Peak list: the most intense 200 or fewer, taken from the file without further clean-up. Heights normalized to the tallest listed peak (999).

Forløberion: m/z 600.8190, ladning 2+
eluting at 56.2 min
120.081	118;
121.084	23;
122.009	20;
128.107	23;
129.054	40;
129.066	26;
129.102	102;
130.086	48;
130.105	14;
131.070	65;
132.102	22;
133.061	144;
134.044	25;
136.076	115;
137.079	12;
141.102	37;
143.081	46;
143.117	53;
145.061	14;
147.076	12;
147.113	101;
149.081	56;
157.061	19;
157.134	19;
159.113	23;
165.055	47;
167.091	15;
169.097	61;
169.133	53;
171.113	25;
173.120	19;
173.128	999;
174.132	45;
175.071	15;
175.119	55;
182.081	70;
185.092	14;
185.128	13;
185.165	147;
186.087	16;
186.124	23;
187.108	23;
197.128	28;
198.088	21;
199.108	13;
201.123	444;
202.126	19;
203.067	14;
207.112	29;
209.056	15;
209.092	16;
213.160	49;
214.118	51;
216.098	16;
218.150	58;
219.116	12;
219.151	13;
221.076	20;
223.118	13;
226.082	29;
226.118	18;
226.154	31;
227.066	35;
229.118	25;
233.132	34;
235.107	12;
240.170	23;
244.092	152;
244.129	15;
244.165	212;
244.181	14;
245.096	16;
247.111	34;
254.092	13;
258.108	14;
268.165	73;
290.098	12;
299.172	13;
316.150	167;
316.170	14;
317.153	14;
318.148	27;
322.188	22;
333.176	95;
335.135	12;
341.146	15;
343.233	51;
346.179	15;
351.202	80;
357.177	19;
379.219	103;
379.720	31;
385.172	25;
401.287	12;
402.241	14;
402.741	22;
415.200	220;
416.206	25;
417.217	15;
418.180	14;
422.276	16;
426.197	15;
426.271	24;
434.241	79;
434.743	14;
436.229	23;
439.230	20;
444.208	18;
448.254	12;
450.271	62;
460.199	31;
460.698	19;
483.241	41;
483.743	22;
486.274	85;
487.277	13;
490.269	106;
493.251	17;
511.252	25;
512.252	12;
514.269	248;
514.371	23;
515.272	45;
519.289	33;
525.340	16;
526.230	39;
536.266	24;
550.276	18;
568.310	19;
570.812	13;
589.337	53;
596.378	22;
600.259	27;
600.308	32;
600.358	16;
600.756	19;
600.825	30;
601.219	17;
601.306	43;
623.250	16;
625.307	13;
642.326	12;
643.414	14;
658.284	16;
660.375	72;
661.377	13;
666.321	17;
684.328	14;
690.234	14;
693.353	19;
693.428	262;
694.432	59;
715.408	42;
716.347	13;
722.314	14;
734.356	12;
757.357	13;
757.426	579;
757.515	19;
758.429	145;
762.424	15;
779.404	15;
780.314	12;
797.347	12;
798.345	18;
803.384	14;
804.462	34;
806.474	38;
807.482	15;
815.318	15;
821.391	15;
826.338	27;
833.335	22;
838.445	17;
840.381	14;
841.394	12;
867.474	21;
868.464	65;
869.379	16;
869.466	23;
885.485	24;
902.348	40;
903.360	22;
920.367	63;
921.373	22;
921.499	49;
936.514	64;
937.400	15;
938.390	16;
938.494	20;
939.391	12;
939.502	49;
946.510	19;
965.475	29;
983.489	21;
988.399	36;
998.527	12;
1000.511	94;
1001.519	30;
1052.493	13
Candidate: SLDQPAVM(+15.99)VPK
Conf.: 0.99
Modifications: oxidation on M8; Error: +1.2 ppm; Intensity explained: 57%; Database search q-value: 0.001; Residues the ladder does not order: S1-L2
Ion assignments: 147.113 is y(1)+, 244.165 is y(2)+, 343.233 is y(3)+, 490.269 is y(4)+, 589.337 is y(5)+, 660.375 is y(6)+, 757.426 is y(7)+, 379.219 is y(7)++, 885.485 is y(8)+, 1000.511 is y(9)+, 201.123 is b(2)+, 316.150 is b(3)+, 444.208 is b(4)+, 129.102 is y(1)-H2O+, 130.086 is y(1)-NH3+, 226.154 is y(2)-H2O+, 426.271 is y(4)-CH4SO+, 525.340 is y(5)-CH4SO+, 596.378 is y(6)-CH4SO+, 693.428 is y(7)-CH4SO+, 868.464 is y(8)-NH3+, 936.514 is y(9)-CH4SO+, 983.489 is y(9)-NH3+, 426.197 is b(4)-H2O+, 693.353 is b(7)-H2O+, 173.128 is a(2)+, 141.102 is int. PA-CO, 143.117 is int. AV-CO, 169.097 is int. PA, 169.133 is int. VP-CO, 171.113 is int. AV, 197.128 is int. VP, 216.098 is int. DQ-CO, 219.116 is int. VM(+15.99)-CO, 226.118 is int. QP, 229.118 is int. LD, 244.092 is int. DQ, 247.111 is int. VM(+15.99), 268.165 is int. PAV, 318.148 is int. AVM(+15.99), 341.146 is int. DQP, 346.179 is int. VM(+15.99)V, 357.177 is int. LDQ, 415.200 is int. PAVM(+15.99), 417.217 is int. AVM(+15.99)V, 514.269 is int. PAVM(+15.99)V, 130.105 is y(1)-H2O+ 13C, 174.132 is a(2)+ 13C, 202.126 is b(2)+ 13C, 317.153 is b(3)+ 13C, 379.720 is y(7)++ 13C, 416.206 is int. PAVM(+15.99) 13C, 515.272 is int. PAVM(+15.99)V 13C, 661.377 is y(6)+ 13C, 694.432 is y(7)-CH4SO+ 13C, 758.429 is y(7)+ 13C, 869.466 is y(8)-NH3+ 13C, 1001.519 is y(9)+ 13C

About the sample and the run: The analysed material came from Marchantia polymorpha. Proteolysis was carried out with trypsin. For these measurements the instrument was Orbitrap Exploris 480 and fragmentation was done by HCD.